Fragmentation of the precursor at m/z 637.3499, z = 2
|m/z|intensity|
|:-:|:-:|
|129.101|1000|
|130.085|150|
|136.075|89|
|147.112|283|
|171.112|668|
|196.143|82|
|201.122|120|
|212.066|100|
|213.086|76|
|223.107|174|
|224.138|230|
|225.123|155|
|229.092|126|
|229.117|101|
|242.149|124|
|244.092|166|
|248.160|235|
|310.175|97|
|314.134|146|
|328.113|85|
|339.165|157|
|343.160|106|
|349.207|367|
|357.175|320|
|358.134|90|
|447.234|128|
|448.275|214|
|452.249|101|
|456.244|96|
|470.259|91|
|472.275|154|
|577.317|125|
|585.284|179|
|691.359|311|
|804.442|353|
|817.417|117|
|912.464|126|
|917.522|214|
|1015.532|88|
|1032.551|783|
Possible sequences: {"[+42.0106]-AKDLLNEVTTK": "75%", "AK[+42.0106]DLLNEVTTK": "10%"}
Organism: Flavobacterium johnsoniae
What each peak is (first sequence):
129.101 → y1-H2O
130.085 → y1-NH3
147.112 → y1
201.122 → internal-VT
224.138 → b2-H2O
225.123 → b2-NH3
229.117 → internal-DL
242.149 → b2
244.092 → internal-NE
248.160 → y2
339.165 → b3-H2O
343.160 → internal-NEV
349.207 → y3
357.175 → b3
448.275 → y4
452.249 → b4-H2O
456.244 → internal-DLLN
470.259 → b4
577.317 → y5
691.359 → y6
804.442 → y7
917.522 → y8
1015.532 → y9-NH3
1032.551 → y9

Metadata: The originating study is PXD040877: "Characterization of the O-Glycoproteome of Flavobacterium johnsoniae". Derived from Flavobacterium johnsoniae UW101. Sample conditions: strain: UW101; material: soluble fraction; extract: SDS-PAGE gel bands, trypsin digest. The sample was digested using trypsin. The mass spectrometer was Orbitrap Fusion Lumos.